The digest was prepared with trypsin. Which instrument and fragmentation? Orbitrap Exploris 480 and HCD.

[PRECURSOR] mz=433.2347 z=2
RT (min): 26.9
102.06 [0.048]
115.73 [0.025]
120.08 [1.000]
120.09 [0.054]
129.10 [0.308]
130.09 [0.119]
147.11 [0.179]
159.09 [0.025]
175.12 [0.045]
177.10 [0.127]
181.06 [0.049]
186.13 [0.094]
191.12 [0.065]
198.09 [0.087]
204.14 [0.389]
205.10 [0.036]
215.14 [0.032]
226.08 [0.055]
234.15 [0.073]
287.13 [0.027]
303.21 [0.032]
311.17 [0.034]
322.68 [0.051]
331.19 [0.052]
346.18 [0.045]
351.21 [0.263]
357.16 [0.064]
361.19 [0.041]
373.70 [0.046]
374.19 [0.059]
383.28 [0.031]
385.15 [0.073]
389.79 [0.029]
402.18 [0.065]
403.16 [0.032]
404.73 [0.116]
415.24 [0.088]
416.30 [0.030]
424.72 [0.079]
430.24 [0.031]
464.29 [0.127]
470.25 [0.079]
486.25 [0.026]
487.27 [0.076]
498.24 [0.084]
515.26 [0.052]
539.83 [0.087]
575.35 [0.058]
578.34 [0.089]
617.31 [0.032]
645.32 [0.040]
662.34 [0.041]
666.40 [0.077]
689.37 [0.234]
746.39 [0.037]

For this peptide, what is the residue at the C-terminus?
Lysine, written K.

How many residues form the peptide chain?
Residue count: 8.

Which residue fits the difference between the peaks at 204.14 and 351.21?
The spacing comes out at 147.07. That corresponds to phenylalanine (F), residue mass 147.07.

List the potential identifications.
GFT(-18.01)NIFGK, probability 0.90

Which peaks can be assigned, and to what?
imm F 120.08
y1-H2O 129.10
y1-NH3 130.09
y1 147.11
a2 177.10
y2-H2O 186.13
internal-T(-18.01)N 198.09
y2 204.14
b2 205.10
internal-T(-18.01)NI 311.17
y6-NH3(2+) 322.68
y6(2+) 331.19
y3 351.21
a4 374.19
b4-NH3 385.15
b4 402.18
y7(2+) 404.73
parent-NH3(2+) 424.72
y4 464.29
a5 487.27
b5-NH3 498.24
b5 515.26
y5 578.34
b6 662.34